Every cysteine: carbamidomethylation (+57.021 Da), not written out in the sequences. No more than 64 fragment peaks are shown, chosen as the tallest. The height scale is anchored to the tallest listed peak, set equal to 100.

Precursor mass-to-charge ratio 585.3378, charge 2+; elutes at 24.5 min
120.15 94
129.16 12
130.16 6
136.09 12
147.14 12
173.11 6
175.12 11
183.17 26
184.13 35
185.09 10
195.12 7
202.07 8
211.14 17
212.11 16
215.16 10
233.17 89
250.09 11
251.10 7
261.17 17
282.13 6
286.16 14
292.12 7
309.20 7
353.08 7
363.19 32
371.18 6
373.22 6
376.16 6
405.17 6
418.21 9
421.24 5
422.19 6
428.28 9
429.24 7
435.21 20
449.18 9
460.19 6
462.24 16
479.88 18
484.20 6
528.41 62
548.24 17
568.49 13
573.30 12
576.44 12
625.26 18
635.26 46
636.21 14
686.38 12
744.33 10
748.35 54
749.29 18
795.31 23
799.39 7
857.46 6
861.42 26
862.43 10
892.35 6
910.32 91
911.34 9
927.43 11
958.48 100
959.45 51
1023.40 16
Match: NPPIISLPYR
Estimated confidence: 99%
Mods: none
Molecular formula: C55H88N14O14
Precursor error: +0.5 ppm
Share of listed intensity explained: 43%
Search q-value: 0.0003
Precursor neutral mass: 1168.661 Da
Assignments:
120.15 94 ?
129.16 12 ?
130.16 6 ?
136.09 12 imm. Y
147.14 12 ?
173.11 6 ?
175.12 11 y1
183.17 26 ?
184.13 35 a2
185.09 10 ?
195.12 7 b2-17
202.07 8 ?
211.14 17 ?
212.11 16 ?
215.16 10 ?
233.17 89 ?
250.09 11 ?
251.10 7 ?
261.17 17 ?
282.13 6 ?
286.16 14 ?
292.12 7 b3-17
309.20 7 ?
353.08 7 ?
363.19 32 ?
371.18 6 ?
373.22 6 ?
376.16 6 ?
405.17 6 b4-17
418.21 9 y3-17
421.24 5 ?
422.19 6 b4
428.28 9 ?
429.24 7 ?
435.21 20 y3
449.18 9 ?
460.19 6 ?
462.24 16 ?
479.88 18 y8^2
484.20 6 ?
528.41 62 y9^2
548.24 17 y4
568.49 13 ?
573.30 12 ?
576.44 12 prec-18^2
625.26 18 ?
635.26 46 y5
636.21 14 y5 M+1
686.38 12 ?
744.33 10 ?
748.35 54 y6
749.29 18 y6 M+1
795.31 23 ?
799.39 7 ?
857.46 6 ?
861.42 26 y7
862.43 10 y7 M+1
892.35 6 ?
910.32 91 ?
911.34 9 ?
927.43 11 ?
958.48 100 y8
959.45 51 y8 M+1
1023.40 16 ?

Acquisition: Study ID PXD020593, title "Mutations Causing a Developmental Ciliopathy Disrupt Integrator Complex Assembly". Organisms in this study: Drosophila melanogaster and Homo sapiens. Sample conditions: strain: S2. Proteins were subjected to digestion with trypsin. Mass spectrometer: Orbitrap Fusion. Fragment masses are of low resolution, good to about 0.5 m/z.